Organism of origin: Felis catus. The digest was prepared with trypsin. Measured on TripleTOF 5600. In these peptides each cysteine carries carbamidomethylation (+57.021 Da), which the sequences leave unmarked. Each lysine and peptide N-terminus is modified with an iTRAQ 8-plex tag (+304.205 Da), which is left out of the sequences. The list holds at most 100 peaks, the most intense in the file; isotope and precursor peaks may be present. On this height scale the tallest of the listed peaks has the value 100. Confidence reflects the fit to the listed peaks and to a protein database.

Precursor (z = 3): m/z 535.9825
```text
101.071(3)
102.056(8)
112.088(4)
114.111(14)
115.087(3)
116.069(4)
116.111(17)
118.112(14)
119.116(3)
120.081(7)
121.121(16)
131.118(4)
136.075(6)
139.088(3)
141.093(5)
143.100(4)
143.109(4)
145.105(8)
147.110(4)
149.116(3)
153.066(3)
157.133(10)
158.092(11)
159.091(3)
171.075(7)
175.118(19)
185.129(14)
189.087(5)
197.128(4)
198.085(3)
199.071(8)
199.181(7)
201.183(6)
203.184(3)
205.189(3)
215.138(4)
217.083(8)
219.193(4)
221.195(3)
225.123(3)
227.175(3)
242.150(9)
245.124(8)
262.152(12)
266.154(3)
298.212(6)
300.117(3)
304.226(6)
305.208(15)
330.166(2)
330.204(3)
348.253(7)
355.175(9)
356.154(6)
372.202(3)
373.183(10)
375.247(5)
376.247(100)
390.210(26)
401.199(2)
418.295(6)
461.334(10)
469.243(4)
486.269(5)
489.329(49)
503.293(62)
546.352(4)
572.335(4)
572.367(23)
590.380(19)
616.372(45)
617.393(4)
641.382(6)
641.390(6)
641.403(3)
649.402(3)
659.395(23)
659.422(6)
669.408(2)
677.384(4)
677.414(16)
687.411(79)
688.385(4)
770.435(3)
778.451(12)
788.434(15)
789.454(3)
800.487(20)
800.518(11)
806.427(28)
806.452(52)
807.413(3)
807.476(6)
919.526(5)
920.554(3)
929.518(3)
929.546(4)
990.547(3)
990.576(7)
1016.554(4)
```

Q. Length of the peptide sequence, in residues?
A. Its length is 12 residues.

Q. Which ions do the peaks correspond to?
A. {"175.118": "y1 +R", "262.152": "y2 +S", "390.210": "y3 +Q", "503.293": "y4 +L", "616.372": "y5 +L", "687.411": "y6 +A", "800.487": "y7 +I", "929.546": "y8 +E", "1016.554": "y9 +S", "376.247": "b1 +A", "489.329": "b2 +L", "590.380": "b3 +T", "677.414": "b4 +S", "806.452": "b5 +E", "919.526": "b6 +I", "990.576": "b7 +A", "158.092": "y1-NH3", "245.124": "y2-NH3", "372.202": "y3-H2O", "373.183": "y3-NH3", "486.269": "y4-NH3", "669.408": "y6-H2O", "572.367": "b3-H2O", "659.395": "b4-H2O", "788.434": "b5-H2O", "348.253": "a1", "461.334": "a2", "157.133": "internal IA-CO", "171.075": "internal TS-H2O", "185.129": "internal IA", "189.087": "internal TS", "197.128": "internal LT-H2O", "199.071": "internal SE-H2O", "199.181": "internal LL-CO", "215.138": "internal LT", "217.083": "internal SE", "227.175": "internal LL", "242.150": "internal LQ", "298.212": "internal IAL", "330.166": "internal SEI", "401.199": "internal SEIA", "101.071": "immonium Q", "102.056": "immonium E", "112.088": "immonium R-NH3", "114.111": "reporter ion", "116.111": "reporter ion", "118.112": "reporter ion", "119.116": "reporter ion", "121.121": "reporter ion"}

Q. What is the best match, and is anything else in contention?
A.
- ALTSEIALLQSR [0.99]

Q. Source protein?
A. Dolichyl-diphosphooligosaccharide--protein glycosyltransferase subunit 1 (RPN1, A0ABI7X044), residues 525 to 536.

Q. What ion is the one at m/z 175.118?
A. The peak at m/z 175.118 belongs to y1, i.e. the last residue (R), charge 1+.